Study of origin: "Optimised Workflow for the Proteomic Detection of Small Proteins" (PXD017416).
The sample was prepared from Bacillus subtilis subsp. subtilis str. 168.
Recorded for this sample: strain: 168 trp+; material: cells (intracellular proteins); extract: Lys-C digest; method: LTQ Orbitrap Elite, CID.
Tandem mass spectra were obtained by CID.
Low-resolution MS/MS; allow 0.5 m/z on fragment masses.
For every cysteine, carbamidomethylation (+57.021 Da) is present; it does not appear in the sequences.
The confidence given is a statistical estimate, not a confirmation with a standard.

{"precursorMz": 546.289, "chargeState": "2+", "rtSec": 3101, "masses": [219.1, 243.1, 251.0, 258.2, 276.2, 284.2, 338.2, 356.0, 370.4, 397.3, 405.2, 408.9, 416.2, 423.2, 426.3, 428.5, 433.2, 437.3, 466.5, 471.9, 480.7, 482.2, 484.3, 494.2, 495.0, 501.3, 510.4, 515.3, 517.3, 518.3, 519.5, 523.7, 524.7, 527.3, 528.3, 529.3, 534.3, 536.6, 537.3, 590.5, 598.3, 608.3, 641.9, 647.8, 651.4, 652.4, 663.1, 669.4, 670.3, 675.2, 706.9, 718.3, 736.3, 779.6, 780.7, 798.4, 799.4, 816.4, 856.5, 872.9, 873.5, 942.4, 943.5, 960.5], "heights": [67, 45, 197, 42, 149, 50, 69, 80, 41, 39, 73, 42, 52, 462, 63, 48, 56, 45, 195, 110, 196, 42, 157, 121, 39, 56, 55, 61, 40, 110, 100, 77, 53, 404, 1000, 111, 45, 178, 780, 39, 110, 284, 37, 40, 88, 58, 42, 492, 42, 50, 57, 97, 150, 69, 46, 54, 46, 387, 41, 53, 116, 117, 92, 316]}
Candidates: {"ELIQNAFGSL": "99%"}
Modified residues: none
Molecular formula: C49H78N12O16
Calculated mass: 1090.5659 Da
Intensity explained: 50%
Bond coverage: 8 of 9
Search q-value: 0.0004
Organism: Bacillus subtilis
Neutral mass: 1090.563 Da
Annotated peaks:
* 219.1 = y2+
* 276.2 = y3+
* 423.2 = y4+
* 494.2 = y5+
* 608.3 = y6+
* 736.3 = y7+
* 243.1 = b2+
* 484.3 = b4+
* 598.3 = b5+
* 669.4 = b6+
* 816.4 = b7+
* 873.5 = b8+
* 960.5 = b9+
* 258.2 = y3-H2O+
* 405.2 = y4-H2O+
* 718.3 = y7-H2O+
* 338.2 = b3-H2O+
* 651.4 = b6-H2O+
* 798.4 = b7-H2O+
* 942.4 = b9-H2O+
* 537.3 = p-H2O++
* 495.0 = y5+ isotope
* 670.3 = b6+ isotope